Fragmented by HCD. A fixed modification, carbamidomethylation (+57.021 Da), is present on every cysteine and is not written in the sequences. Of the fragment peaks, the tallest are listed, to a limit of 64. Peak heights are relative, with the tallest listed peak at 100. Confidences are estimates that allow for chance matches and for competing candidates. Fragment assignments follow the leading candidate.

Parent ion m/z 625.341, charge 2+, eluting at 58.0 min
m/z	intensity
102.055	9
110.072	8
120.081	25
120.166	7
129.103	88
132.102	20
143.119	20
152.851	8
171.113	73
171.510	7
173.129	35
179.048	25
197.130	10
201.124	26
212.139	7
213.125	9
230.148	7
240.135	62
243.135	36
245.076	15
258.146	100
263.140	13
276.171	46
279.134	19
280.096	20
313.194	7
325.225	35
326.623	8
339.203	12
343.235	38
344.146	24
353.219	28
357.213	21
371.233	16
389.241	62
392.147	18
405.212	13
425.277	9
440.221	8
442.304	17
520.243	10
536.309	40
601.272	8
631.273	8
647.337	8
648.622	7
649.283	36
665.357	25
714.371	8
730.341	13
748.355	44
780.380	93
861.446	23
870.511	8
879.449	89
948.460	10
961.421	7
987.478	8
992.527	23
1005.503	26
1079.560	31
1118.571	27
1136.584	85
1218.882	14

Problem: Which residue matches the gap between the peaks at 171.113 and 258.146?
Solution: Here the gap is 87.033, a match for serine (S) with its residue mass of 87.032.

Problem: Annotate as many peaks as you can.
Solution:
132.102 y1 +L
389.241 y3 +KE
536.309 y4 +F
665.357 y5 +E
780.380 y6 +D
879.449 y7 +V
440.221 y7++
992.527 y8 +L
1079.560 y9 +S
1136.584 y10 +G
171.113 b2 +LG
258.146 b3 +S
371.233 b4 +L
714.371 b7 +VDE
861.446 b8 +F
1118.571 b10 +KE
243.135 y2-H2O
647.337 y5-H2O
240.135 b3-H2O
353.219 b4-H2O
143.119 a2
230.148 a3
343.235 a4
173.129 internal-SL-CO
201.124 internal-SL
245.076 internal-DE
276.171 internal-FK
344.146 internal-VDE
357.213 internal-GSLV
392.147 internal-DEF
405.212 internal-EFK
520.243 internal-DEFK
102.055 immonium E
120.081 immonium F

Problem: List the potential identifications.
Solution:
1) LGSLVDEFKEL (probable, 90%)

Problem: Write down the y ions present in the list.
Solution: y1, y3, y4, y5, y6, y7, y8, y9 and y10.